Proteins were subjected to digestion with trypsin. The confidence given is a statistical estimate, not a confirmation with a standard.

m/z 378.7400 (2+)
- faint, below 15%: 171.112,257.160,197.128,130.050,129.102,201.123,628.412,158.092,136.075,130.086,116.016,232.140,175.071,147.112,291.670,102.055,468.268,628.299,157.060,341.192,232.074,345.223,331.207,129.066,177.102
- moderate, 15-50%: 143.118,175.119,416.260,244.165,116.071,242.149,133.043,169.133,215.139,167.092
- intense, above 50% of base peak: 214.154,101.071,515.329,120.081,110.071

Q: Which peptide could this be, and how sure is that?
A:
- [Carbamidomethyl]-ALVAAVR | 90%

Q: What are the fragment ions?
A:
y1 +R	175.119
y3 +AV	345.223
y4 +A	416.260
y5 +V	515.329
y6 +L	628.412
b1 +[Carbamidomethyl]-A	129.066
b2 +L	242.149
y1-NH3	158.092
y2-NH3	257.160
a1	101.071
a2	214.154
internal-VA-CO	143.118
internal-VA	171.112

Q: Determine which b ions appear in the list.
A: b1 and b2.